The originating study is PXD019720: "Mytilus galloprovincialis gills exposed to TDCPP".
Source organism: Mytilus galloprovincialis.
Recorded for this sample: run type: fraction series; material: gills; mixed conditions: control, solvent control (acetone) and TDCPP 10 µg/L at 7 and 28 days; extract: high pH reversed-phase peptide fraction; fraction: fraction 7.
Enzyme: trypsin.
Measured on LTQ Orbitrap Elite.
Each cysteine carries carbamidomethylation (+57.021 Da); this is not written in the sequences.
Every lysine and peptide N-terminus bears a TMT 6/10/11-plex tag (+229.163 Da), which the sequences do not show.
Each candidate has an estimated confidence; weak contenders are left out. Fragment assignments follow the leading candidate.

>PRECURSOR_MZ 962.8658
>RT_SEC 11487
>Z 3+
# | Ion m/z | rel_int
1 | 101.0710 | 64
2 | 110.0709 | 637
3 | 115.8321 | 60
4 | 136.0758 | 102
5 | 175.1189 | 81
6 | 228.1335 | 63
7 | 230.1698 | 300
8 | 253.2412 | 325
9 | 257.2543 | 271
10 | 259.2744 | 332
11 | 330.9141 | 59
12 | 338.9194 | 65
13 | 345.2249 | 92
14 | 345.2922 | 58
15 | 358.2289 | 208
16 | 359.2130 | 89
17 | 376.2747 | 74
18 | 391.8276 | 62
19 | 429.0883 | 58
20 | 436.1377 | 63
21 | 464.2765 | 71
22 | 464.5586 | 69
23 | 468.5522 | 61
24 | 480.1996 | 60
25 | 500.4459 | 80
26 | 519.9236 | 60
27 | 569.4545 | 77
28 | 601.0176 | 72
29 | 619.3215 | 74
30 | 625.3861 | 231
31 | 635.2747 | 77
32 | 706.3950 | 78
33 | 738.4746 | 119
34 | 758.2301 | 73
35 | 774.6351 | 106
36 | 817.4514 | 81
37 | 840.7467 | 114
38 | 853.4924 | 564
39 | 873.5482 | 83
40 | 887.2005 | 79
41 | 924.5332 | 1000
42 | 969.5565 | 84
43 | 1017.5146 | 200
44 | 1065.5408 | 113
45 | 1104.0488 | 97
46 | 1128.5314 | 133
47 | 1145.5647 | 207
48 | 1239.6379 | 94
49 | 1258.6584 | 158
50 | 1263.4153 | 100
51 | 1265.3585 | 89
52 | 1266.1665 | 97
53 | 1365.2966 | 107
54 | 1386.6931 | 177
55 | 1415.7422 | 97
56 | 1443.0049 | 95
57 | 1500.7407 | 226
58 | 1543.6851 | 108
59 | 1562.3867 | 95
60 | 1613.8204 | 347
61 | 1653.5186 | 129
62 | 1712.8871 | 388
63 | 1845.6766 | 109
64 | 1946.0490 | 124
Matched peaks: Q immonium at 101.0710 | H immonium at 110.0709 | y1 at 175.1189 | int. LN at 228.1335 | whole tag at 230.1698 | y3 at 345.2249 | b1 at 358.2289 | b4 at 625.3861 | b5 at 738.4746 | b6 at 853.4924 | b7 at 924.5332 | y9 at 1017.5146 | y10-NH3 at 1128.5314 | y10 at 1145.5647 | y11 at 1258.6584 | y12 at 1386.6931 | y13 at 1500.7407 | y14 at 1613.8204 | y15 at 1712.8871 | y17-NH3 at 1946.0490
Putative peptide: QPGLIDAHLVLNQLQCNGVLEGIR
Assignment confidence: almost certain
Mods: only the fixed ones
Theoretical neutral mass: 2885.5748 Da
Share of listed intensity explained: 55%
Bonds covered: 14 of 23